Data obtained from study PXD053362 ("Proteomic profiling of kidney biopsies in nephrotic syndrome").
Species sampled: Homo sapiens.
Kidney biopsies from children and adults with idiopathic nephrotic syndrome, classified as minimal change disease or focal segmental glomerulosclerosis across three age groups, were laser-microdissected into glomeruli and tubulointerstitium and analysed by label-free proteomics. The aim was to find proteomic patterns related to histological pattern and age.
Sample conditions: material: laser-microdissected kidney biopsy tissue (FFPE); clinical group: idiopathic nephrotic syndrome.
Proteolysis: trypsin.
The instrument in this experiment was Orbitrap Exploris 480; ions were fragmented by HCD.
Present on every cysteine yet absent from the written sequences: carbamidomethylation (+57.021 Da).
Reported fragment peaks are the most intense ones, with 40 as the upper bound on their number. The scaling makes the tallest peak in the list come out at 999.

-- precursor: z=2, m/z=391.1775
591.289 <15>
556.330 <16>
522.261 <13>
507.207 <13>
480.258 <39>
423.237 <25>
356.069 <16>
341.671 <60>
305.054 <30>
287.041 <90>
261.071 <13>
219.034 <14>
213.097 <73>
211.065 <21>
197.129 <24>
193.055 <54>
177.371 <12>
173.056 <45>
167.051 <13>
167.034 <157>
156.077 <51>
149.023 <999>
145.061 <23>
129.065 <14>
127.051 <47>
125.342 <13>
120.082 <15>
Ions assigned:
* 156.077 = y1 +H
* 213.097 = y2 +G
* 423.237 = y4 +PI
* 480.258 = y5 +G
* 173.056 = b2 +GD
* 591.289 = y6-H2O
* 145.061 = a2
ID: GDEGPIGH
Estimated confidence: fairly high, 85%
Other candidates: none of these (very low, 15%)
PTMs: none
Calculated mass: 780.3402 Da
Intensity explained: 14%
Bond coverage: 5 of 7
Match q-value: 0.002
From protein: Collagen alpha-2(IV) chain (COL4A2, P08572)
Position in protein: 1453-1460
Species: Homo sapiens
Measured neutral mass: 780.340 Da
Peptide ends: one end was not made by the enzyme
Order not shown by the fragments: G1-D2, P5-I6